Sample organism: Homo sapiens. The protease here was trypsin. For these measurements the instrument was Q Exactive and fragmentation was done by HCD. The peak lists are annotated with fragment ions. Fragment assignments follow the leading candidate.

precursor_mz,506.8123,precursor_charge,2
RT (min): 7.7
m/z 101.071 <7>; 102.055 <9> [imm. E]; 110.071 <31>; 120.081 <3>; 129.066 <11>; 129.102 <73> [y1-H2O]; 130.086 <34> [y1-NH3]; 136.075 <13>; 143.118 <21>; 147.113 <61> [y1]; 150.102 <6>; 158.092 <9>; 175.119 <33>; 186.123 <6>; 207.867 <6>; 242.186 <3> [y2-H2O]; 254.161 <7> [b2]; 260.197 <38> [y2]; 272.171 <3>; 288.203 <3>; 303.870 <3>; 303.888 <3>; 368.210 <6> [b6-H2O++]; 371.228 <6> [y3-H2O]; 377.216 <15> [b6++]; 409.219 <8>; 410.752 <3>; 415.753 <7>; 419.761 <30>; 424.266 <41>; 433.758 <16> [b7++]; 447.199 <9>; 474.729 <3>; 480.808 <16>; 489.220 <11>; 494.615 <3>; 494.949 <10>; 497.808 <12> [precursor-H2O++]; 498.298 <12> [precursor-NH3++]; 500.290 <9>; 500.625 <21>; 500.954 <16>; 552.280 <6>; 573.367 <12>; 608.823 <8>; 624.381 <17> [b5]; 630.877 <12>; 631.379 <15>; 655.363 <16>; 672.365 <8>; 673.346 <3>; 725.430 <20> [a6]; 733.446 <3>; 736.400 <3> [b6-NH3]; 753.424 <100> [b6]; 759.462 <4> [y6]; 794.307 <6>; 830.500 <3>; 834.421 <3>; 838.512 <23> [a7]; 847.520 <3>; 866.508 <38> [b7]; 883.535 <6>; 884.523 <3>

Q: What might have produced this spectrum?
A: PRKIEEIK
Estimated confidence: confident

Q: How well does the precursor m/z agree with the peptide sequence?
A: The calculated m/z equals 506.8111; accordingly, the error equals +2.3 ppm.

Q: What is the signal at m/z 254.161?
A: The ion observed at m/z 254.161 is b2. It represents the first 2 residues (PR), charge 1+.

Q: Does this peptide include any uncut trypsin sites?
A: 2 altogether: after R2 and K3.

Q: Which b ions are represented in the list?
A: b2, b5, b6 and b7.